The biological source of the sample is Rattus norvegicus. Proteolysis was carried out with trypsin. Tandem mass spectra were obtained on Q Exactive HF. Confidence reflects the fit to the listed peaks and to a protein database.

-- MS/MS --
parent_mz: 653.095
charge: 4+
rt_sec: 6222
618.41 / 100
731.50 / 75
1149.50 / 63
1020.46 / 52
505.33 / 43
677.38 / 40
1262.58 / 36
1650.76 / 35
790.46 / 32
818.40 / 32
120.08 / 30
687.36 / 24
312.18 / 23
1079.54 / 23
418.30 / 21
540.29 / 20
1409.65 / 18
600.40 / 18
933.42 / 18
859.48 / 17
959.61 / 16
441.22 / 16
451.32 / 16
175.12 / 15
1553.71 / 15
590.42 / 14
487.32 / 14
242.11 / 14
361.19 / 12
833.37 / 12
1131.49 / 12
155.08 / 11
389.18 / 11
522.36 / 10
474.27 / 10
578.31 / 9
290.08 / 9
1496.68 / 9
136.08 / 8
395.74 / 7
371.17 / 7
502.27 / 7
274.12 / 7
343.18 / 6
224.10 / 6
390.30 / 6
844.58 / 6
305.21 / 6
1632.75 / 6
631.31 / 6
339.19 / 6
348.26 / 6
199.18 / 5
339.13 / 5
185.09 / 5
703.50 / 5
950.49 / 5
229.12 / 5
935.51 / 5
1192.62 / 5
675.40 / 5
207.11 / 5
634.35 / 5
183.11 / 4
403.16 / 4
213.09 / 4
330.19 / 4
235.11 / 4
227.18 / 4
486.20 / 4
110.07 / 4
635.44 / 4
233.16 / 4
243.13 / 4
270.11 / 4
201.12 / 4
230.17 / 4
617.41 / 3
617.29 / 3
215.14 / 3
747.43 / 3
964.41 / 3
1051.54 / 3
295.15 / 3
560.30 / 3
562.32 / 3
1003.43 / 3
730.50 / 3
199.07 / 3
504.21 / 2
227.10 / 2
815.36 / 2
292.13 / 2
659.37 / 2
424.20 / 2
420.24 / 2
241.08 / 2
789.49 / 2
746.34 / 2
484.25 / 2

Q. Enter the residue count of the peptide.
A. It has 20 residues.

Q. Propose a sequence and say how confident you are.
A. [TMTpro]-ISLLLDPGSFLESDMFVEHR
Chance of being right: 99%

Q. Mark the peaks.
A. 110.07 = imm H; 120.08 = imm F; 155.08 = internal-PG; 175.12 = y1; 183.11 = internal-SL-H2O; 185.09 = internal-DP-CO; 199.18 = internal-LL-CO; 201.12 = internal-SL; 207.11 = internal-SF-CO; 213.09 = internal-DP; 215.14 = internal-LE-CO; 224.10 = internal-PGS-H2O; 227.18 = internal-LL; 229.12 = internal-LD; 235.11 = internal-SF; 242.11 = internal-PGS; 243.13 = internal-LE; 270.11 = internal-DPG; 274.12 = internal-GSF-H2O; 292.13 = internal-GSF; 295.15 = y2-NH3; 305.21 = cleaved tag; 312.18 = y2; 389.18 = internal-PGSF; 390.30 = a1; 418.30 = b1; 424.20 = y3-NH3; 441.22 = y3; 487.32 = b2-H2O; 502.27 = internal-PGSFL; 505.33 = b2; 540.29 = y4; 590.42 = a3; 600.40 = b3-H2O; 618.41 = b3; 631.31 = internal-PGSFLE; 687.36 = y5; 703.50 = a4; 731.50 = b4; 818.40 = y6; 844.58 = b5; 933.42 = y7; 959.61 = b6; 1003.43 = y8-NH3; 1020.46 = y8; 1131.49 = y9-H2O; 1149.50 = y9; 1262.58 = y10; 1409.65 = y11; 1496.68 = y12; 1553.71 = y13; 1632.75 = y14-H2O; 1650.76 = y14

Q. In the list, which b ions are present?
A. b1, b2, b3, b4, b5 and b6.

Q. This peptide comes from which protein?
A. Propionyl-CoA carboxylase beta chain, mitochondrial (Pccb, P07633), residues 72 to 91.